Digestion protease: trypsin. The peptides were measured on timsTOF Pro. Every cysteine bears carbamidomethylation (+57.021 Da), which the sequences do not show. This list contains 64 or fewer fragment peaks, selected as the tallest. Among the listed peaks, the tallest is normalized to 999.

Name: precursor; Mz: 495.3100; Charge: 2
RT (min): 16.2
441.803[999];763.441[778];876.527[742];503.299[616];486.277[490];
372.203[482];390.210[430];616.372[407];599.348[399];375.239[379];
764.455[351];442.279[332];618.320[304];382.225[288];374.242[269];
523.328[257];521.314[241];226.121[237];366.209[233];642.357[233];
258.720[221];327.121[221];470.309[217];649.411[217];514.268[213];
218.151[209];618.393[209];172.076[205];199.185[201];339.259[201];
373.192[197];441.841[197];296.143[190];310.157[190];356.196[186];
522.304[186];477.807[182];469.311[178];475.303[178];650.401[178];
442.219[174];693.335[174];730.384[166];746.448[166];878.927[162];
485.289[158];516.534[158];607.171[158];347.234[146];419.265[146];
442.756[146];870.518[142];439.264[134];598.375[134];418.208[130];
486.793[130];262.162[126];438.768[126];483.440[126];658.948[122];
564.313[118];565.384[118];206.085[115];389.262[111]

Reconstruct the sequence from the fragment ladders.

Precursor m/z 495.3100, charge 2+, neutral mass 988.605 Da.

We read the y series from the C-terminus, starting from water plus a proton (19.018):
y ion 374.242: +355.224 = a stretch that the mass alone does not identify
y ion 521.314: +147.072 = F
y ion 649.411: +128.097 = K
y ion 763.441: +114.030 = N
y ion 876.527: +113.086 = L/I
Whole peptide (MH+) minus the last y ion: 113.09 = L/I

b series (read from the N-terminus; start 1.007, a proton):
b ion 469.311: +468.304 = a stretch that the mass alone does not identify
b ion 616.372: +147.061 = F
From the final b ion to the full peptide (MH+, water subtracted): 355.23 = a stretch that the mass alone does not identify

Reading, N- to C-terminus: LLNKF[355.224 Da] (unresolved stretches are given as masses). Each L may be isoleucine.

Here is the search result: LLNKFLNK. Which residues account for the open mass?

355.224 = LNK (calculated 355.222)
The whole peptide comes to 988.607 Da, against 988.605 measured.

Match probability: 98%
Ions assigned: 374.242: y3, 521.314: y4, 649.411: y5, 763.441: y6, 382.225: y6^2, 876.527: y7, 438.768: y7^2, 469.311: b4, 616.372: b5, 503.299: y4-H2O, 598.375: b5-H2O, 599.348: b5-NH3, 486.793: parent-NH3^2, 390.210: int(NKF)